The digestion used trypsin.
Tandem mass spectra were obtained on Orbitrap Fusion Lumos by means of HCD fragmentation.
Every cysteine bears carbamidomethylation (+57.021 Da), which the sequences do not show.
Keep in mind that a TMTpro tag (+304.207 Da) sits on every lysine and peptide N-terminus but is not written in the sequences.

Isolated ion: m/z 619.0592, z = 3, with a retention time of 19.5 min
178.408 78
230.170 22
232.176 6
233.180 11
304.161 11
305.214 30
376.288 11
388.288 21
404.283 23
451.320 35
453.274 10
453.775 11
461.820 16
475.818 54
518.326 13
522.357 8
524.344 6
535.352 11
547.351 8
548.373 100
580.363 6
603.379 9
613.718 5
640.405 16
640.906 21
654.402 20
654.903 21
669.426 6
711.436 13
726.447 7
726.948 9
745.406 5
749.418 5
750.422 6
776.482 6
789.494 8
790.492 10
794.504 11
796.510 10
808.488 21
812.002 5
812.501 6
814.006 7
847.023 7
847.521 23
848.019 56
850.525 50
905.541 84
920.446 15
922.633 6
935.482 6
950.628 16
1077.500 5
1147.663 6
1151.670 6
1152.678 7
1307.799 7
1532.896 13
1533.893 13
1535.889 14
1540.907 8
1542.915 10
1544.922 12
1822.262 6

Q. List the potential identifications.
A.
1. VNKPPYPK	firm

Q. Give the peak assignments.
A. y1 = 451.320 | y2 = 548.373 | y3 = 711.436 | y4 = 808.488 | y5 = 905.541 | y5 2+ = 453.274 | y6 2+ = 669.426 | y7 2+ = 726.447 | b1 = 404.283 | b2 = 518.326 | b3 = 950.628 | b3 2+ = 475.818 | b4 2+ = 524.344 | b6 = 1307.799 | b6 2+ = 654.402 | a1 = 376.288 | a3 = 922.633 | tag ion = 305.214 | y5 2+ isotope = 453.775 | b6 2+ isotope = 654.903 | y7 2+ isotope = 726.948